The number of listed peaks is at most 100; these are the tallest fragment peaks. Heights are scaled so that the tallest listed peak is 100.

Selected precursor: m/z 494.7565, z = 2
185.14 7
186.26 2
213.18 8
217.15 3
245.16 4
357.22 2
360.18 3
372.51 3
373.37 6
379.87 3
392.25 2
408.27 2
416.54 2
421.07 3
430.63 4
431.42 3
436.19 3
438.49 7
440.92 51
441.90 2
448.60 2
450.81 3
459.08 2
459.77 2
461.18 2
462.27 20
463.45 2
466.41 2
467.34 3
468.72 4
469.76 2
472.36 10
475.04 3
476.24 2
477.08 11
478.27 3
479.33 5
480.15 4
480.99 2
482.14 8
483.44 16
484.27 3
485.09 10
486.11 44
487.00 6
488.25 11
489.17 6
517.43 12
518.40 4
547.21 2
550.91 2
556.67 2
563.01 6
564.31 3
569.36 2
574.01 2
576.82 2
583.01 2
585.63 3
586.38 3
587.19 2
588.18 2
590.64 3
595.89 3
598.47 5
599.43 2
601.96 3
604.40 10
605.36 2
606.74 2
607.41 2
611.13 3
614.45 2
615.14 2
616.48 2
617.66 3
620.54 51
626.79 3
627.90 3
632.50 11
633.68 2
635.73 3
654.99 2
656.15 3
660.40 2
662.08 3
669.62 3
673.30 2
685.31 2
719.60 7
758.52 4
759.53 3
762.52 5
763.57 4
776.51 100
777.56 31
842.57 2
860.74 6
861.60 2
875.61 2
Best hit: LVGSDGSPTR
Confidence: very strong, 99%
Modifications: none | Precursor error: -0.1 ppm | Explained intensity: 38% | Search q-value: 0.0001 | Stretches of unproven order: G3-S4, G6-S7, P8-R10
What each peak is:
m/z 373.37: y3 +PTR
m/z 517.43: y5 +GS
m/z 632.50: y6 +D
m/z 776.51: y8 +GS
m/z 875.61: y9 +V
m/z 213.18: b2 +LV
m/z 472.36: b5 +GSD
m/z 616.48: b7 +GS
m/z 614.45: y6-H2O
m/z 758.52: y8-H2O
m/z 598.47: b7-H2O
m/z 486.11: p-H2O 2+
m/z 518.40: y5 iso1
m/z 599.43: b7-H2O iso1
m/z 633.68: y6 iso1
m/z 777.56: y8 iso1

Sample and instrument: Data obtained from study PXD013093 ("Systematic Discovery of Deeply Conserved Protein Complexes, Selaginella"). The biological material was derived from Selaginella moellendorffii. Experimental condition: run type: fraction series; material: green tissue; extract: native protein extract, size exclusion chromatography; fraction: SEC fraction 26. Cleaved with trypsin. Acquired on Orbitrap Fusion Lumos. Fragment masses are of low resolution, good to about 0.5 m/z.